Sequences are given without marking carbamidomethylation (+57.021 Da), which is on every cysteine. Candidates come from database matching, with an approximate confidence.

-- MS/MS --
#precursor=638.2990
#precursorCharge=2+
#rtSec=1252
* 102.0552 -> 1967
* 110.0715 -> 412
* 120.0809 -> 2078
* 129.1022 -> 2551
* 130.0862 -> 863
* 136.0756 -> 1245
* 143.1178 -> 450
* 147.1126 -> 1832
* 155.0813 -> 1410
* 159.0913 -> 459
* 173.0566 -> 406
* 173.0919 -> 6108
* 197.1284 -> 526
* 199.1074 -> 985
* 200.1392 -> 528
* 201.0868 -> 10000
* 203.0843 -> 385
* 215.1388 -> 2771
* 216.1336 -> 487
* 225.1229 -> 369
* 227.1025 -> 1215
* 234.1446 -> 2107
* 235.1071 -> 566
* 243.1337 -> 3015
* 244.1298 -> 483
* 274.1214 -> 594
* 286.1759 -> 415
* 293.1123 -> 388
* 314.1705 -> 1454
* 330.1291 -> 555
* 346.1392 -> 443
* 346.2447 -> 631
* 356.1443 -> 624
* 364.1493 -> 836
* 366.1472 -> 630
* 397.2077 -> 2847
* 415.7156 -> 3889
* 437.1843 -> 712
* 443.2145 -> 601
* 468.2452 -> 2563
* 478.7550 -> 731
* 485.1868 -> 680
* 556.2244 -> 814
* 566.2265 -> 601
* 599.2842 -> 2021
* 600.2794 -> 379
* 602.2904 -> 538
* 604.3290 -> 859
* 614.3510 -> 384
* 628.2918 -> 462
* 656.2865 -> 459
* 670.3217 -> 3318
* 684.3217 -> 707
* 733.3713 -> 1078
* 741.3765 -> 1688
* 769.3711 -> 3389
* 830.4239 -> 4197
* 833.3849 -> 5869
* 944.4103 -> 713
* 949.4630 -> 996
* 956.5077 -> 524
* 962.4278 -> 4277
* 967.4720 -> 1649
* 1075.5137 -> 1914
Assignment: AEIEYAMAYSK
Est. probability: 99%
Other possibilities: nothing close
Molecular formula: C57H86N12O19S | Precursor mass error: -1.4 ppm | Matched intensity: 65% | Bonds covered: 9 of 10 | From protein: Myeloid-derived growth factor (MYDGF, Q969H8) | Protein positions: 115-125 | Observed mass: 1274.583 Da | Residues whose order the peaks leave open: A1-E2
Annotation: immonium E at 102.0552 | y1-H2O at 129.1022 | y1-NH3 at 130.0862 | immonium Y at 136.0756 | y1 at 147.1126 | a2 at 173.0919 | b2 at 201.0868 | internal AM at 203.0843 | internal EI-CO at 215.1388 | y2-H2O at 216.1336 | internal EI-H2O at 225.1229 | y2 at 234.1446 | internal YA at 235.1071 | internal EI at 243.1337 | internal AMA at 274.1214 | a3 at 286.1759 | internal EY at 293.1123 | b3 at 314.1705 | internal EYA-H2O at 346.1392 | internal EYA at 364.1493 | internal YAM at 366.1472 | y3 at 397.2077 | internal YAMA at 437.1843 | b4 at 443.2145 | y4 at 468.2452 | y5 at 599.2842 | y6 at 670.3217 | y7 at 833.3849 | y8-H2O at 944.4103 | y8 at 962.4278 | y9 at 1075.5137

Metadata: Organism(s): Homo sapiens. Experimental condition: run type: fraction series; strain: Hep3B; material: cells; health: hepatocellular carcinoma; method: Q Exactive, data-dependent LC-MS/MS; fraction: fraction 23. Note that fragmentation was by HCD.